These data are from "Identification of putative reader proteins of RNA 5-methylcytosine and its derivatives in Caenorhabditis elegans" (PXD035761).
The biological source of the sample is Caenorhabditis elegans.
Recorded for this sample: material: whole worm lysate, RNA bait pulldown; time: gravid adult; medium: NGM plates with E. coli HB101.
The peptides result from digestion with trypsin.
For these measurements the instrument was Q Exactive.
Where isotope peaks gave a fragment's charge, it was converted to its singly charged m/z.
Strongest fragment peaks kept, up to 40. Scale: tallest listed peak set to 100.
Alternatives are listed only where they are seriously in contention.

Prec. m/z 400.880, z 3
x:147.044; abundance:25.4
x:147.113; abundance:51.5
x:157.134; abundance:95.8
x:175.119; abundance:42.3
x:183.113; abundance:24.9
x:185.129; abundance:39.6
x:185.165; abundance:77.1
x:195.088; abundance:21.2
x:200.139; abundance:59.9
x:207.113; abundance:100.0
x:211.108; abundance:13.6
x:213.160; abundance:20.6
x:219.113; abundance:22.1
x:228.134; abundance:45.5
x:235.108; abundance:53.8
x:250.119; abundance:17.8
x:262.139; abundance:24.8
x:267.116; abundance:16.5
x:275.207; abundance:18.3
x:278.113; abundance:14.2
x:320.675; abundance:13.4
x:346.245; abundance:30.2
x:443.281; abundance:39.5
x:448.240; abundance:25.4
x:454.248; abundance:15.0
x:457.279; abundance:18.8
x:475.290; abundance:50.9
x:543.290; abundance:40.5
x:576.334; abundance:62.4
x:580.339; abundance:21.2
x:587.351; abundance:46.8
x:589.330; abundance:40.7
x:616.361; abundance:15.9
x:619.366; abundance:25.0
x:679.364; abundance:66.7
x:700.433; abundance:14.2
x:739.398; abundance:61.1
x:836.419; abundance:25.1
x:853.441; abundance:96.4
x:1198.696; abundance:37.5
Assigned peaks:
147.113  y1 +K
275.207  y2 +K
346.245  y3 +A
475.290  y4 +E
576.334  y5 +T
739.398  y6 +Y
853.441  y7 +N
235.108  b2 +YA
457.279  y4-H2O
836.419  y7-NH3
207.113  a2
Call: YALNYTEAKK
Confidence: very strong, 99%
Could also be: none
Mods: none
Theoretical neutral mass: 1199.6186 Da
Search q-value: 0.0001
Source protein: Small ribosomal subunit protein eS4 (rps-4, Q9N3X2)
Residues: 53-62
Organism: Caenorhabditis elegans
Observed mass: 1199.618 Da
Residues the ladder does not order: Y1-A2